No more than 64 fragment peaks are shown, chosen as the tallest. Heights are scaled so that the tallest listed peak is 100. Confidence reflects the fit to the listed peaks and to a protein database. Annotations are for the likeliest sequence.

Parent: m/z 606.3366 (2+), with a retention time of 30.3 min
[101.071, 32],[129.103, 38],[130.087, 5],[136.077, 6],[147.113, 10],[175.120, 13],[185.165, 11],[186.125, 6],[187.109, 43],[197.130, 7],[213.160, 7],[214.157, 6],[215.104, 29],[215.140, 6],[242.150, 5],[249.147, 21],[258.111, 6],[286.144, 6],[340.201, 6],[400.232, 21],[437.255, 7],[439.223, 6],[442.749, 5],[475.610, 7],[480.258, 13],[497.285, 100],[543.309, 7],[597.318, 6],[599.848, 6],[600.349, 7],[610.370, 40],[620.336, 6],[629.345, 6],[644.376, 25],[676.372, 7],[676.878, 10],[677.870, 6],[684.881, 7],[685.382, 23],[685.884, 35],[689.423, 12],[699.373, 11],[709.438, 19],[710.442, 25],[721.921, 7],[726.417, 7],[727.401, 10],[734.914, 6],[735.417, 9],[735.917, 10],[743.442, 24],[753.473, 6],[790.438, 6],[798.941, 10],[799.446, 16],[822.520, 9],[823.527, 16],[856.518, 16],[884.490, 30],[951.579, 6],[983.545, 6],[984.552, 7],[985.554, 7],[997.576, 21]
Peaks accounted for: 129.10 = y1-H2O | 130.09 = y1-NH3 | 136.08 = immonium Y | 147.11 = y1 | 187.11 = a2 | 215.10 = b2 | 439.22 = y3 | 442.75 = y7^2 | 699.37 = y5 | 884.49 = y7 | 997.58 = y8
Assignment: DVLGKFLYEK
Certainty: very likely, 90%
PTMs: none; Chemical formula: C58H90N12O16; Monoisotopic mass: 1210.6598 Da; Precursor mass error: -0.9 ppm; Bond coverage: 5 of 9; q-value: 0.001; Observed mass: 1210.659 Da

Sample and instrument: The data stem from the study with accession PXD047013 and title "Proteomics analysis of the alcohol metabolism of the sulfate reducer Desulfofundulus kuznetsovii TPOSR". The specimen is from Desulfofundulus sp. TPOSR. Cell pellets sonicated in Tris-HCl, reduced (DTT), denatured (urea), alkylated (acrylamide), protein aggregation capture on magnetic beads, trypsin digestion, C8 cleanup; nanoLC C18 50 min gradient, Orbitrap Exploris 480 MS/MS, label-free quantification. Sample conditions: strain: TPOSR (DSM 110707); genome: GCF_011393055.1; material: cells; treatment: lactate (20 mM) as electron donor; time: mid-exponential phase. Enzyme used for proteolysis: trypsin. Spectra were acquired by HCD fragmentation; the instrument was Orbitrap Exploris 480.